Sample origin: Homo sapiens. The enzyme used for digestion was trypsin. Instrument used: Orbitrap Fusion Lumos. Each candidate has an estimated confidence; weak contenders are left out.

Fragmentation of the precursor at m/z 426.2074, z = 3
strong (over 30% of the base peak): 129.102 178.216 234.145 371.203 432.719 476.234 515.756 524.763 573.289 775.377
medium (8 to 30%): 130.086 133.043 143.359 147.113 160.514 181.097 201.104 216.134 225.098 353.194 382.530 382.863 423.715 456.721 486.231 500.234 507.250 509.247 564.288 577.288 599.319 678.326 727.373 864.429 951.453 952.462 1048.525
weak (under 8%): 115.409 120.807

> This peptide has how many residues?
Peptide length = 11 residues.

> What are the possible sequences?
MPPSHQLDHSK (confident)

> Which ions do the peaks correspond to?
| m/z | ion |
|---|---|
| 147.113 | y1 +K |
| 234.145 | y2 +S |
| 371.203 | y3 +H |
| 486.231 | y4 +D |
| 599.319 | y5 +L |
| 727.373 | y6 +Q |
| 864.429 | y7 +H |
| 432.719 | y7^2 |
| 951.453 | y8 +S |
| 476.234 | y8^2 |
| 1048.525 | y9 +P |
| 524.763 | y9^2 |
| 573.289 | y10^2 +P |
| 382.530 | y10^3 |
| 129.102 | y1-H2O |
| 130.086 | y1-NH3 |
| 216.134 | y2-H2O |
| 353.194 | y3-H2O |
| 423.715 | y7-H2O^2 |
| 515.756 | y9-H2O^2 |
| 564.288 | y10-H2O^2 |
| 201.104 | a2 |
| 225.098 | SH internal |
| 382.863 | y10^3 iso1 |
| 952.462 | y8 iso1 |